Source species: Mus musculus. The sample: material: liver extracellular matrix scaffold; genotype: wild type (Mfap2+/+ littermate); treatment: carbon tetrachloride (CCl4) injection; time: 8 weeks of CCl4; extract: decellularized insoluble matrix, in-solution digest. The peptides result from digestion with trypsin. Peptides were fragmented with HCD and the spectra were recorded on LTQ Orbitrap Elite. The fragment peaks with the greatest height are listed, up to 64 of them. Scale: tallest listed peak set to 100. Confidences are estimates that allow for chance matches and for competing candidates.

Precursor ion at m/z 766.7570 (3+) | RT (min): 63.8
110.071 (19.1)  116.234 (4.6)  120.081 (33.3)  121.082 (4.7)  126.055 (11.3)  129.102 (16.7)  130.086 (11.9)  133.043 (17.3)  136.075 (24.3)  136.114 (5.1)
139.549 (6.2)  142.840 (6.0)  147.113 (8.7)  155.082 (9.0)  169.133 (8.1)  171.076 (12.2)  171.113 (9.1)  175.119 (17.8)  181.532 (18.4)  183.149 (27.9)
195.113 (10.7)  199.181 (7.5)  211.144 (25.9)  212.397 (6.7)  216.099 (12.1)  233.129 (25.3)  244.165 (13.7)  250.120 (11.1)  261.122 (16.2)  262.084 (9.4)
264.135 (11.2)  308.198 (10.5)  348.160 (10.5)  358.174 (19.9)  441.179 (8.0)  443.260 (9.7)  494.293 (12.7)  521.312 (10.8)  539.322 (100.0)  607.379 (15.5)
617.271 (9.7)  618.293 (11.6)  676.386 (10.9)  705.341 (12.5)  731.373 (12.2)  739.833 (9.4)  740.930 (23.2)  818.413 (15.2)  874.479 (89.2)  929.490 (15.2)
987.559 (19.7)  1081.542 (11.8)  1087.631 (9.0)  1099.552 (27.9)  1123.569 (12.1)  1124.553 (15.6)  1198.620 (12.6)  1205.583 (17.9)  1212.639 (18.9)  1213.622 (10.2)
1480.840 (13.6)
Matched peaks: y1 (147.113), y2 (244.165), y5 (539.322), y6 (676.386), y8 (874.479), y9 (987.559), y9^2+ (494.293), y14 (1480.840), y14^2+ (740.930), b2 (211.144), b3 (308.198), b6 (731.373), b7 (818.413), b10 (1099.552), b11 (1212.639), y1-H2O (129.102), y1-NH3 (130.086), y5-H2O (521.312), b10-H2O (1081.542), a2 (183.149), internal PP (195.113), internal PY-CO (233.129), internal PY (261.122), internal PPY (358.174), internal PPSLVI (607.379), internal PPYPY (618.293), immonium H (110.071), immonium Y (136.075)
Candidate: LPPYPYSPPSLVIPTHPPTPK
Probability: 98%
Modified residues: none; Formula: C112H168N24O28; Share of listed intensity explained: 63%; Bonds covered: 12 of 20; Organism: Mus musculus; Neutral mass: 2297.249 Da